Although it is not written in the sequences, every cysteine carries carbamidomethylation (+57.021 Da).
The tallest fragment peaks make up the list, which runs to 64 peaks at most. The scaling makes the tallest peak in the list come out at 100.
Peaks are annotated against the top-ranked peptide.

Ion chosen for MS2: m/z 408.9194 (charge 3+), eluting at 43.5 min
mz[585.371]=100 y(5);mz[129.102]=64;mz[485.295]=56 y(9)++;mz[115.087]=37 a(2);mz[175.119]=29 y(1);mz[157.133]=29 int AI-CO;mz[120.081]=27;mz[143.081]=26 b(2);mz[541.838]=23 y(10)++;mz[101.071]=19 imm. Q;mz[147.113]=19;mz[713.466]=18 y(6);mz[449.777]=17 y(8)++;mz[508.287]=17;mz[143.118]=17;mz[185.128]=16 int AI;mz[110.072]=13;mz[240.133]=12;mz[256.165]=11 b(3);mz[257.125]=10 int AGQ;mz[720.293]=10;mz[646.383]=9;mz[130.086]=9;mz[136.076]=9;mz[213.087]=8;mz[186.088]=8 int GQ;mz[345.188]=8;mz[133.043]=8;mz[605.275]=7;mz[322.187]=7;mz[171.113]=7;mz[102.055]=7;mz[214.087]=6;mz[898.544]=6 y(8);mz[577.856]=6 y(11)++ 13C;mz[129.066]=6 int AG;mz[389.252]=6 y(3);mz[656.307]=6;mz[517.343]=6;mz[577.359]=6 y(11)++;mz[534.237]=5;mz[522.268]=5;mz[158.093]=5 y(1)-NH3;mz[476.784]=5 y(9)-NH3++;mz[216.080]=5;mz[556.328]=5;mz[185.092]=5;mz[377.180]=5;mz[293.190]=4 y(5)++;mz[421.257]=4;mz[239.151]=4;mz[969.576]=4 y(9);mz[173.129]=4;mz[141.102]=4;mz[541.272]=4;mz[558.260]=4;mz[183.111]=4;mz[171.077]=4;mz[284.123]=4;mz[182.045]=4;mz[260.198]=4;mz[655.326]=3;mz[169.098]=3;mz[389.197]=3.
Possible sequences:
#1 AAIAGQKPVITR (99%)
PTMs: none
Chemical formula: C54H97N17O15
Calculated mass: 1223.7350 Da
Share of listed intensity explained: 56%
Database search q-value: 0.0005
Measured neutral mass: 1223.736 Da
Termini: one end was not made by the enzyme
Residues the ladder does not order: G5-Q6, P8-V9, I10-T11

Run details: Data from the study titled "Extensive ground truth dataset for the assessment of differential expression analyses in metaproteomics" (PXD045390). Proteins were cut into peptides with trypsin. Tandem mass spectra were obtained on Orbitrap Exploris 480 by means of HCD fragmentation.